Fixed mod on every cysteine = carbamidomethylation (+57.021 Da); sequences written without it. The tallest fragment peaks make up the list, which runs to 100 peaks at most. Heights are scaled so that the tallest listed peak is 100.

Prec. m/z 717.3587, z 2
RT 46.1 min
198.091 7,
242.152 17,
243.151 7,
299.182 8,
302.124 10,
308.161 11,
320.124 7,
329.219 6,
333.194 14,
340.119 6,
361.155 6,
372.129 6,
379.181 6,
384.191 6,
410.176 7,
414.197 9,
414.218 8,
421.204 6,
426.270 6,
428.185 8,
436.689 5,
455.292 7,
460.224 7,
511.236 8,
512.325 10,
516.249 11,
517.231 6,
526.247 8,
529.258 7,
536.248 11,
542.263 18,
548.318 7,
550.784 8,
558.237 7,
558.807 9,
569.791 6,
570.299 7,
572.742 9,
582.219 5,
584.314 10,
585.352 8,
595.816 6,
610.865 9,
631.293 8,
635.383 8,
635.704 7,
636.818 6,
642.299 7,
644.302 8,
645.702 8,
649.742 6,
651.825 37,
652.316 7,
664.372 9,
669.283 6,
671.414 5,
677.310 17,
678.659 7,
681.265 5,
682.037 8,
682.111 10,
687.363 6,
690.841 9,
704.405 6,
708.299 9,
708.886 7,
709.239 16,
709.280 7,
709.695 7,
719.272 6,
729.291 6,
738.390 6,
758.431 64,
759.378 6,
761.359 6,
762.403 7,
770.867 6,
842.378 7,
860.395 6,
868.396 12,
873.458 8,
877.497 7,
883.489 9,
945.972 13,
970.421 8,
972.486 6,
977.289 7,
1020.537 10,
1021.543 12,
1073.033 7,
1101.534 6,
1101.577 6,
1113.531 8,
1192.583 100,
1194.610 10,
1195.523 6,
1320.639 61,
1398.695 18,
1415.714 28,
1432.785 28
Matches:
- LQGDFDPNTIWK (0.99)
Theoretical neutral mass: 1432.6987 Da; Precursor error: +2.9 ppm; Bonds covered: 6 of 11; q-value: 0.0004; Measured neutral mass: 1432.703 Da; Residues whose order the peaks leave open: G3-D4, P7-I10, W11-K12
Peaks accounted for:
* 242.15 = b2
* 333.19 = y2
* 414.20 = b4
* 428.19 = internal-DPNT
* 651.83 = y11-H2O^2+
* 652.32 = y11-NH3^2+
* 758.43 = y6
* 873.46 = y7
* 970.42 = b9-H2O
* 1020.54 = y8
* 1021.54 = y8 iso1
* 1101.53 = b10
* 1192.58 = y10
* 1320.64 = y11

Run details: The sample under study is from Arabidopsis thaliana. Protein cleavage by trypsin. These are CID spectra acquired on timsTOF Pro.